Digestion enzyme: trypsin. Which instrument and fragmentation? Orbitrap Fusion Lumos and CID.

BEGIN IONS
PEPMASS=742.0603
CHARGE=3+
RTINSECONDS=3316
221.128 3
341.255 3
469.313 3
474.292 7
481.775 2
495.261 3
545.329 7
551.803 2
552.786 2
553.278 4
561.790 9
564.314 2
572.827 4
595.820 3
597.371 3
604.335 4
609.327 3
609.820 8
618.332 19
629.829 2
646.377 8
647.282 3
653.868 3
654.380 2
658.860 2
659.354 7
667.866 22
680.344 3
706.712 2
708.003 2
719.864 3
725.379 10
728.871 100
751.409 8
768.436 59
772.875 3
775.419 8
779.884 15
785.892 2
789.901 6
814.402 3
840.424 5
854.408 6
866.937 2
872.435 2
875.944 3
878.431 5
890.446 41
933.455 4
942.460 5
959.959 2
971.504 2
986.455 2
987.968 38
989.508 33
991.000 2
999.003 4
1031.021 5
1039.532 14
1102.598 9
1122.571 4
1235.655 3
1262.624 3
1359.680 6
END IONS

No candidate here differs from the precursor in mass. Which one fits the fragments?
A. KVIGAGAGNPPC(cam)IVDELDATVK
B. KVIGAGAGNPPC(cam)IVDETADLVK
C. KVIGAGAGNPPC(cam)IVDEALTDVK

B fits best.

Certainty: 99%
Ions assigned:
  474.292 y4
  545.329 y5
  646.377 y6
  775.419 y7
  890.446 y8
  989.508 y9
  495.261 y9++
  1102.598 y10
  551.803 y10++
  1262.624 y11
  1359.680 y12
  680.344 y12++
  728.871 y13++
  785.892 y14++
  814.402 y15++
  878.431 y17++
  942.460 y19++
  999.003 y20++
  341.255 b3
  469.313 b5
  597.371 b7
  768.436 b9
  481.775 b11++
  1122.571 b12
  561.790 b12++
  1235.655 b13
  618.332 b13++
  667.866 b14++
  725.379 b15++
  789.901 b16++
  840.424 b17++
  875.944 b18++
  933.455 b19++
  1039.532 b21++
  872.435 y8-H2O
  971.504 y9-H2O
  719.864 y13-H2O++
  751.409 b9-NH3
  552.786 b12-H2O++
  553.278 b12-NH3++
  609.327 b13-H2O++
  609.820 b13-NH3++
  658.860 b14-H2O++
  659.354 b14-NH3++
  866.937 b18-H2O++
  1031.021 b21-NH3++